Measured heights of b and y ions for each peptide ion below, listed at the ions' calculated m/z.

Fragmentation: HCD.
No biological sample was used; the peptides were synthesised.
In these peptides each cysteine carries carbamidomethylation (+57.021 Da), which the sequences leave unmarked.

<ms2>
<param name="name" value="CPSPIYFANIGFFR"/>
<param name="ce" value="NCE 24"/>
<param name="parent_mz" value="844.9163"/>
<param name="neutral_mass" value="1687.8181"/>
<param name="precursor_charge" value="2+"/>
<mz_array>175.119 258.091 345.123 526.277 555.260 639.361 672.859 716.375 718.323 753.404 764.901 824.441 865.391 971.510 1134.573 1247.657 1344.710 1431.742</mz_array>
<intensity_array>14 36 91 28 31 10 29 48 13 15 19 31 19 54 80 10 100 23</intensity_array>
<ion>"y1" "b2" "b3" "y4" "b5" "y5" "y11 2+" "y12 2+" "b6" "y6" "y13 2+" "y7" "b7" "y8" "y9" "y10" "y11" "y12"</ion>
</ms2>

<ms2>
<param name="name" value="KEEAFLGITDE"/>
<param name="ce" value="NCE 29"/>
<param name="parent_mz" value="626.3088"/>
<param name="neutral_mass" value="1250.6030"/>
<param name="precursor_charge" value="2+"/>
<mz_array>148.060 258.145 263.087 359.692 364.135 387.187 388.203 444.745 458.225 477.219 495.269 534.241 605.293 647.325 718.377 775.398 888.483 989.530</mz_array>
<intensity_array>100 5 66 1 50 11 4 1 6 3 7 6 16 8 23 30 39 12</intensity_array>
<ion>"y1" "b2" "y2" "b6 2+" "y3" "b3" "b7 2+" "b8 2+" "b4" "y4" "b9 2+" "y5" "b5" "y6" "b6" "b7" "b8" "b9"</ion>
</ms2>

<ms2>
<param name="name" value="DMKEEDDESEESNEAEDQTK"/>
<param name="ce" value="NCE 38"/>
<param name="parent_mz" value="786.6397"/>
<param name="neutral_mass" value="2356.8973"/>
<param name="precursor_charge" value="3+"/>
<mz_array>147.113 247.075 248.160 375.170 376.219 432.158 491.246 504.212 620.289 633.255 691.326 748.282 820.368 863.309 934.411 992.351 992.375 1021.443 1079.383 1150.486</mz_array>
<intensity_array>38 12 56 13 37 8 93 35 81 36 100 36 41 36 35 25 25 59 14 16</intensity_array>
<ion>"y1" "b2" "y2" "b3" "y3" "b7 2+" "y4" "b4" "y5" "b5" "y6" "b6" "y7" "b7" "y8" "b8" "y17 2+" "y9" "b9" "y10"</ion>
</ms2>